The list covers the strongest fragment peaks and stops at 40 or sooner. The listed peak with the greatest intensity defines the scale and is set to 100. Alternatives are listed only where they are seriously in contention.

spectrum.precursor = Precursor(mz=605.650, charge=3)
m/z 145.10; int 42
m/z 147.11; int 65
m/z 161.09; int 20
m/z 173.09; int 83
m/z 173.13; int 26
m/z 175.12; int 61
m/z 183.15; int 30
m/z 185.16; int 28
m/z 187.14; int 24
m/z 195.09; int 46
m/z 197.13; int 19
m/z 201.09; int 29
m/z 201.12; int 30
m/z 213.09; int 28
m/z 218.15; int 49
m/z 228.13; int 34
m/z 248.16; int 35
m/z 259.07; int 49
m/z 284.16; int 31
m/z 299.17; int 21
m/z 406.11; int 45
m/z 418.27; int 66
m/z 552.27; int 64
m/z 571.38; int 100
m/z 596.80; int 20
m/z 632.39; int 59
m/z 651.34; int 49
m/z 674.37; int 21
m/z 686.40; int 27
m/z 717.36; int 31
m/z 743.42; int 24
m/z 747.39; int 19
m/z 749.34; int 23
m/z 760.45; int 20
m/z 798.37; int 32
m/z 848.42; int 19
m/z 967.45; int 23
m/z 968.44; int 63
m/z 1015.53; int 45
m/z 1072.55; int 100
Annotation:
147.11  y1 +K
218.15  y2 +A
418.27  y4 +SI
632.39  y6 +TI
760.45  y7 +Q
173.09  b2 +TA
552.27  b5 +IHE
651.34  b6 +V
798.37  b7 +M[+15.9949]
201.12  y2-NH3
743.42  y7-NH3
145.10  a2
Proposed sequence: TAIHEVM[+15.9949]EQQTISIAK (very strong)
Mods: oxidation on M7; Elemental formula: C77H131N21O27S; Monoisotopic mass: 1813.9244 Da; Bonds covered: 9 of 15; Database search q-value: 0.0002; Protein: DNA replication licensing factor MCM7 (MCM7, P33993); Location: 456-471; Organism: Homo sapiens; Precursor neutral mass: 1813.928 Da; Stretches of unproven order: T1-A2, I3-E5, E8-Q9, T11-I12, S13-I14

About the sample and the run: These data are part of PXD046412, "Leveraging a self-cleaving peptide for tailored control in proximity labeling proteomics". Organism(s): Homo sapiens. The sample: material: cells; extract: streptavidin pull-down of biotinylated proteins. Digestion was done with trypsin. These spectra were measured on Q Exactive HF. Fragment m/z values are singly charged equivalents where a charge could be assigned, and as recorded otherwise.